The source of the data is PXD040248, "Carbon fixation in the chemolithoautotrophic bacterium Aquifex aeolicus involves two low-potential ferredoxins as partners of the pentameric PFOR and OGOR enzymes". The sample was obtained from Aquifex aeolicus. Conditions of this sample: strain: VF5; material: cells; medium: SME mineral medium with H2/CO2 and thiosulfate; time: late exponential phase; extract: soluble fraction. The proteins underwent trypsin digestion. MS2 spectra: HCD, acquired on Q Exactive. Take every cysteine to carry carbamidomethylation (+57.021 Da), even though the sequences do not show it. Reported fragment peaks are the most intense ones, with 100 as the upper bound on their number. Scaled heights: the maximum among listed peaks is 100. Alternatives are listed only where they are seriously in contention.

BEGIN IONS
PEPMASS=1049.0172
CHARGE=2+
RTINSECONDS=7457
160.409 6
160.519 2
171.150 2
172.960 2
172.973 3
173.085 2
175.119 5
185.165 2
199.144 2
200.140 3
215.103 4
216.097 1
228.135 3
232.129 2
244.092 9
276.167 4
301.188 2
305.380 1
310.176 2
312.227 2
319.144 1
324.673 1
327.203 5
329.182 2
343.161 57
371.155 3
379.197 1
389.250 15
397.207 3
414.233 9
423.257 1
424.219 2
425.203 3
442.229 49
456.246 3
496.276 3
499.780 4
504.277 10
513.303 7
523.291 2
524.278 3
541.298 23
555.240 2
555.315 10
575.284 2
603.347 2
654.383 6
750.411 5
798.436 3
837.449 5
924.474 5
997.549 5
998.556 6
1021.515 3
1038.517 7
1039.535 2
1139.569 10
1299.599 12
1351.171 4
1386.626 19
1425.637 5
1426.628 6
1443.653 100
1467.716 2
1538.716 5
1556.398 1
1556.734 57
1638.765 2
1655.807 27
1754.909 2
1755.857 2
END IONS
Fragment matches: y13 1443.653 | y14 1556.734 | b3 343.161 | b4 442.229 | y15 1655.807 | b5 541.298 | y12 1386.626 | y3 389.250 | y11 1299.599 | y4 504.277 | y10 1139.569 | a4 414.233 | int. DQ 244.092 | a5 513.303 | y9 1038.517 | b6 654.383 | y13-NH3 1426.628 | y7 837.449 | int. QVV 327.203 | y1 175.119 | y8 924.474 | y6 750.411 | y13-H2O 1425.637 | y14-H2O 1538.716 | b2 215.103 | y2 276.167 | b4-NH3 425.203 | int. QV 228.135 | int. QV-CO 200.140 | b8 798.436 | y5 603.347 | int. VV 199.144 | int. VV-CO 171.150 | b4-H2O 424.219 | y15-NH3 1638.765 | b5-H2O 523.291 | int. VVI 312.227 | int. TN 216.097
Interpretation: VDQVVIGSCTNSSFVDLTR
Conf.: 99%
Elemental formula: C88H145N25O32S | Calculated mass: 2096.0208 Da | Error: -0.5 ppm | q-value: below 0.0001 | From protein: Aconitate hydratase A (aco, O67656) | Location: 290-308 | Organism: Aquifex aeolicus | Stretches of unproven order: V1-D2